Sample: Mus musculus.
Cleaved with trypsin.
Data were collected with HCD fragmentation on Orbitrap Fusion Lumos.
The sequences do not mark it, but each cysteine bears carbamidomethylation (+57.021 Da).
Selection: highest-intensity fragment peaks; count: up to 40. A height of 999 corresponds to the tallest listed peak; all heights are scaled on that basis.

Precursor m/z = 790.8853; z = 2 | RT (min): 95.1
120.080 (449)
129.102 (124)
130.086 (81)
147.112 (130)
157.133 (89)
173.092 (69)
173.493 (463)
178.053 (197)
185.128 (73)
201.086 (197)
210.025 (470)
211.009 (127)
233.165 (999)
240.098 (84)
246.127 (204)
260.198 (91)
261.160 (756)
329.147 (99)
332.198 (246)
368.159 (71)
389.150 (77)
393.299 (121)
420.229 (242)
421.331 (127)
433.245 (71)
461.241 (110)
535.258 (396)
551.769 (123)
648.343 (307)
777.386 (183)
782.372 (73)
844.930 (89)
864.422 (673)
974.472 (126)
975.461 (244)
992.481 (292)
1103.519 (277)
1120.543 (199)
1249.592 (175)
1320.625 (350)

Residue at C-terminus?
That is lysine (K).

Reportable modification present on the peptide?
No, there is none to report.

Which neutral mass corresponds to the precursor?
That works out to 1579.756 Da: (m/z − 1.00728) × 2.

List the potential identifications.
#1 FLAEQQSEIDCLK - 99%

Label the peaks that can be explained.
- 120.080: imm(F)
- 129.102: y1-H2O
- 130.086: y1-NH3
- 147.112: y1
- 157.133: internal-LA-CO
- 173.092: internal-AE-CO
- 185.128: internal-LA
- 201.086: internal-AE
- 233.165: a2
- 260.198: y2
- 261.160: b2
- 329.147: internal-AEQ
- 332.198: b3
- 389.150: internal-IDC
- 420.229: y3
- 433.245: a4
- 461.241: b4
- 535.258: y4
- 551.769: y9-H2O++
- 648.343: y5
- 777.386: y6
- 782.372: p-NH3++
- 864.422: y7
- 974.472: y8-H2O
- 975.461: y8-NH3
- 992.481: y8
- 1103.519: y9-NH3
- 1120.543: y9
- 1249.592: y10
- 1320.625: y11

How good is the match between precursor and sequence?
With a calculated m/z of 790.8849, the error comes to +0.5 ppm.

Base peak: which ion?
m/z 233.165 is a2: the first 2 residues (FL), charge 1+, minus CO.